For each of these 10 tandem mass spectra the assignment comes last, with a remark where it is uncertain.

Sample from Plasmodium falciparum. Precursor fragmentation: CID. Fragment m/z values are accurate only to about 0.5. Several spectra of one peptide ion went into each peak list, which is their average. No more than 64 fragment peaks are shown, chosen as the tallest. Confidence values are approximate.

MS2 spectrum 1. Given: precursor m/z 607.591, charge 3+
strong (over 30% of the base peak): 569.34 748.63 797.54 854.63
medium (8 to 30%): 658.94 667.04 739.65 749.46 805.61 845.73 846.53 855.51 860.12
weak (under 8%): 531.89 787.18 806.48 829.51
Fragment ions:
  531.89 y13^3+
  658.94 y11^2+
  667.04 y12-H3PO4^2+
  748.63 y13-H3PO4^2+
  787.18 b6
  797.54 y13^2+
  805.61 y14-H3PO4^2+
  854.63 y14^2+
Candidate: INYNS[Phospho]DGDHDVVQHK
Assignment confidence: very likely, 85%
Alternative assignments: anything else (long shot, 15%)
Mods: phosphorylation on S5
Theoretical neutral mass: 1819.7527 Da
Order taken from the database: Y3-N4, S5-D6, G7-K15

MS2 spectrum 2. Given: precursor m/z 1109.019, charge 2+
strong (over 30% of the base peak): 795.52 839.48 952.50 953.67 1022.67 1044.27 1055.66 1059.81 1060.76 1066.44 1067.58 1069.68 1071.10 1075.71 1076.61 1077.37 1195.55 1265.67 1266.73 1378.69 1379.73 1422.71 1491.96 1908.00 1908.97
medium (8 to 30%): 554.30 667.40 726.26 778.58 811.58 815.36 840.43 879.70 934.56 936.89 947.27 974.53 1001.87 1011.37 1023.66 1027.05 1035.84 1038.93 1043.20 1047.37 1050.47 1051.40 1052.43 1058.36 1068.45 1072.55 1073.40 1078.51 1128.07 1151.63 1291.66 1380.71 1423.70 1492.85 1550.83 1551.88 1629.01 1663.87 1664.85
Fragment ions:
  554.30 y4
  667.40 y5
  726.26 b6
  795.52 y6
  815.36 y13^2+
  839.48 b7
  840.43 b7 isotope
  879.70 y14^2+
  934.56 b8-H2O
  936.89 y15^2+
  952.50 b8
  953.67 b8 isotope
  1001.87 y16^2+
  1022.67 y8
  1066.44 b9
  1151.63 y9
  1195.55 b10
  1265.67 y10
  1266.73 y10 isotope
  1291.66 b11-H2O
  1378.69 y11
  1379.73 y11 isotope
  1422.71 b12
  1423.70 b12 isotope
  1491.96 y12
  1492.85 y12 isotope
  1550.83 b13
  1551.88 b13 isotope
  1629.01 y13
  1663.87 b14
  1664.85 b14 isotope
  1908.00 b16
  1908.97 b16 isotope
Candidate: TNEDEHLLNENIQIEDYK
Assignment confidence: near certain, 99%
Mods: none
Theoretical neutral mass: 2216.0233 Da
Order taken from the database: T1-N2, N11-I12, E15-D16, Y17-K18

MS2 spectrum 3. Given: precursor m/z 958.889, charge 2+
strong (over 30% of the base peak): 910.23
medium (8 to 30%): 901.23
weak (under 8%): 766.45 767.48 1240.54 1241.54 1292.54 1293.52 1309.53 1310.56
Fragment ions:
  766.45 y6
  767.48 y6 isotope
  910.23 prec-H3PO4^2+
  1309.53 y11-H3PO4
  1310.56 y11-H3PO4 isotope
Candidate: FAYKS[Phospho]DEDDEGYNKR
Assignment confidence: toss-up, 45%
Alternative assignments: FAY[Phospho]KSDEDDEGYNKR (long shot, 15%); anything else (toss-up, 40%)
Localization is not certain.

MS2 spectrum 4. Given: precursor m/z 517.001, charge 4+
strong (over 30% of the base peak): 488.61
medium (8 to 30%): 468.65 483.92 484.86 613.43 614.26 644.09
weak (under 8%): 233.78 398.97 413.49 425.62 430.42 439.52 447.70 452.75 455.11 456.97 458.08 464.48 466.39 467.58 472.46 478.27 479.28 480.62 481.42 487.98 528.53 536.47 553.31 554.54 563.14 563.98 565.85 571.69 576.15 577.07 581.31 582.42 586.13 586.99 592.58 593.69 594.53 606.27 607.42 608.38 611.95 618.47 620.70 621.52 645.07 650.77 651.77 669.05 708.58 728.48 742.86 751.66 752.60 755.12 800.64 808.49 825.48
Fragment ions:
  464.48 b8-H3PO4^2+
  466.39 y3
  581.31 y4
  582.42 y4 isotope
  644.09 y10^2+
  728.48 y5
  825.48 y6
Candidate: KIS[Phospho]KLEDMQSPFDYKR
Assignment confidence: near certain, 98%
Mods: phosphorylation on S3
Theoretical neutral mass: 2063.9751 Da
Order taken from the database: K1-E6, D7-S10, Y14-R16

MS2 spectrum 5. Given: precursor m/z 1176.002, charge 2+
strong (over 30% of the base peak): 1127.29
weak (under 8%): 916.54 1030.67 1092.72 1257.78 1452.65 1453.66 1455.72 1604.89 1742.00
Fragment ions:
  916.54 y10
  1030.67 y11
  1127.29 prec-H3PO4^2+
  1257.78 y13
  1452.65 b13-H3PO4
  1453.66 b13-H3PO4 isotope
  1455.72 y15-H2O
  1604.89 y16
Candidate: NVNS[Phospho]DHMESNINDSGVSLGGPK
Assignment confidence: likely, 70%
Alternative assignments: NVNSDHMES[Phospho]NINDSGVSLGGPK (long shot, 15%)
Localization is not certain.

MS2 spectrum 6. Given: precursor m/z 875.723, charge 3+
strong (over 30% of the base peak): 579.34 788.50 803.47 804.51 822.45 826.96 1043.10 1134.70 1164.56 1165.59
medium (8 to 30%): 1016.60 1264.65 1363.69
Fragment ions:
  579.34 y5
  788.50 b13^2+ or b6
  803.47 b7-H3PO4
  1134.70 b20-H3PO4^2+
  1164.56 y10
  1165.59 y10 isotope
  1264.65 b11-H3PO4
  1363.69 b12-H3PO4
Candidate: S[Phospho]YSKELINTDMVNNDNQFGDLK
Assignment confidence: toss-up, 45%
Alternative assignments: SYS[Phospho]KELINTDMVNNDNQFGDLK (long shot, 35%); SYSKELINT[Phospho]DMVNNDNQFGDLK (long shot, 10%)
Localization is not certain.

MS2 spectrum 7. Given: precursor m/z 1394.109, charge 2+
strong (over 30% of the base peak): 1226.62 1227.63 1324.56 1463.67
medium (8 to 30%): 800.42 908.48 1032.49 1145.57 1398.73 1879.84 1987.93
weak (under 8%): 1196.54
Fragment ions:
  800.42 y7
  908.48 b9
  1032.49 b11-H2O
  1145.57 b12-H2O
  1226.62 y12-H3PO4
  1324.56 y12
  1398.73 y14-H3PO4
  1463.67 b15
  1879.84 y18
  1987.93 b20
Candidate: GTEFAESADAALQGDPALQDAGDS[Phospho]SRK
Assignment confidence: long shot, 30%
Alternative assignments: GTEFAESADAALQGDPALQDAGDSS[Phospho]RK (long shot, 30%); anything else (toss-up, 40%)
Localization is not certain.

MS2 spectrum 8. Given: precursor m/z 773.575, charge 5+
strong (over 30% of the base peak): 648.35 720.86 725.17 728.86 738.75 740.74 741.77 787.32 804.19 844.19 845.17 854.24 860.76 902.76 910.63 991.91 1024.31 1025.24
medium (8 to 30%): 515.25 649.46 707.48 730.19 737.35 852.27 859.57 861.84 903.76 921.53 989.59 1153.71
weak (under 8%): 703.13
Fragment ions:
  515.25 y4-H2O
  648.35 y5
  649.46 y5 isotope
  720.86 y18^3+
  787.32 b7
  804.19 b15-H3PO4^2+
  852.27 y21^3+
  860.76 b16-H3PO4^2+
  902.76 y15^2+
  989.59 y8
  1024.31 y17^2+
Candidate: ILKSSEEVGEHTNS[Phospho]IINEDINKDQTDIIDEKEK
Assignment confidence: toss-up, 45%
Alternative assignments: ILKSSEEVGEHT[Phospho]NSIINEDINKDQTDIIDEKEK (long shot, 20%); ILKSS[Phospho]EEVGEHTNSIINEDINKDQTDIIDEKEK (long shot, 10%); ILKS[Phospho]SEEVGEHTNSIINEDINKDQTDIIDEKEK (long shot, 10%)
Localization is not certain.

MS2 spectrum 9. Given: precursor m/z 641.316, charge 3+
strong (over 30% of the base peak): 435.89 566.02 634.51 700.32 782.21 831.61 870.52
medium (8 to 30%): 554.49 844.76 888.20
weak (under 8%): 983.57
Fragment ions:
  435.89 y8^2+
  554.49 y14^3+
  566.02 y10^2+
  634.51 y11^2+
  700.32 y6
  782.21 y14-H3PO4^2+
  844.76 b14^2+
  870.52 y8
  888.20 y15^2+
  983.57 y9
Candidate: FNS[Phospho]LIHFIGIHNNTSK
Assignment confidence: near certain, 99%
Mods: phosphorylation on S3
Theoretical neutral mass: 1920.9247 Da
Order taken from the database: S3-I5, G9-I10, H11-T14, S15-K16

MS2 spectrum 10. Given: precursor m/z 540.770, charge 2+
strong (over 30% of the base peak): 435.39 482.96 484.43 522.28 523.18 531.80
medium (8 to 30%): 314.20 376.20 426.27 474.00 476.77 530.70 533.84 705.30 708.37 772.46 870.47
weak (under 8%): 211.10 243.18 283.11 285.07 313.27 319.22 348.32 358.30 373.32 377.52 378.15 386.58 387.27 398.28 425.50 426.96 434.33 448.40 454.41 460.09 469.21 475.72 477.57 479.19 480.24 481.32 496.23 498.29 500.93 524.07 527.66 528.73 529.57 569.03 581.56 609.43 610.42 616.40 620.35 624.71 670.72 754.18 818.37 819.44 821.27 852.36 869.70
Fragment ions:
  211.10 b2
  373.32 y3
  378.15 b3
  435.39 y8-H3PO4^2+
  484.43 y8^2+
  531.80 prec-H2O^2+
  616.40 y5
  708.37 b6
  772.46 y7-H3PO4
  821.27 b7
  852.36 y7-H2O
  870.47 y7
Candidate: LPS[Phospho]SNELIK
Assignment confidence: very likely, 85%
Alternative assignments: LPSS[Phospho]NELIK (long shot, 15%)
Localization is not certain.
Mods: phosphorylation on S3
Theoretical neutral mass: 1079.5264 Da
Order taken from the database: N5-E6, I8-K9